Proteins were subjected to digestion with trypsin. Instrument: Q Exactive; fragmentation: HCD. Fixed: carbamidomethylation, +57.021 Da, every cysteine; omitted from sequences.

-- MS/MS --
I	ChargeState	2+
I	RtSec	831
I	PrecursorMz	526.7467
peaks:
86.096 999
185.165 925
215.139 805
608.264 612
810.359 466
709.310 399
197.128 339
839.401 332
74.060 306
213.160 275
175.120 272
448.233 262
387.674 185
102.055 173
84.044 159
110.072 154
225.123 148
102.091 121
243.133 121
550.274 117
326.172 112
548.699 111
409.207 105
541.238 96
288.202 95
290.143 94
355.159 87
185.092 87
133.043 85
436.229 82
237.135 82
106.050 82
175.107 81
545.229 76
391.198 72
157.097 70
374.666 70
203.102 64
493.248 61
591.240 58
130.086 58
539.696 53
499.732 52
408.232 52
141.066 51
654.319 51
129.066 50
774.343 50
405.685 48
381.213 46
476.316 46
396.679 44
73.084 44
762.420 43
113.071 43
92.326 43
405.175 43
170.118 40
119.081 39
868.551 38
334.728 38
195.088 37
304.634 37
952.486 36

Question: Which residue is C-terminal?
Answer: Arginine (R)

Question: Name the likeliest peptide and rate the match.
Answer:
* ELTTCCIR (99%)

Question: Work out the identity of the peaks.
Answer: 74.06 (immonium T) | 84.04 (immonium E-18) | 86.10 (immonium L/I) | 102.06 (a1) | 133.04 (immonium C(cam)) | 175.11 (int TT-28) | 175.12 (y1) | 185.09 (int TT-18) | 203.10 (int TT) | 215.14 (a2) | 225.12 (b2-18) | 243.13 (b2) | 288.20 (y2) | 304.63 (y4^2+) | 326.17 (b3-18) | 355.16 (y5^2+) | 396.68 (y6-18^2+) | 405.69 (y6^2+) | 448.23 (y3) | 591.24 (y4-17) | 608.26 (y4) | 709.31 (y5) | 810.36 (y6)

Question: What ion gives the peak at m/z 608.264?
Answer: The identity of the m/z 608.264 peak is y4: the last 4 residues (CCIR), charge 1+.

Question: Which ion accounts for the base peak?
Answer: That's immonium L/I at m/z 86.096, in other words the immonium ion of leucine or isoleucine.

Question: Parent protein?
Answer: COBRA-like protein 9 (COBL9, Q9FJ13, Arabidopsis thaliana), residues 189 to 196.

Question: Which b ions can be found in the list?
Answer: b2.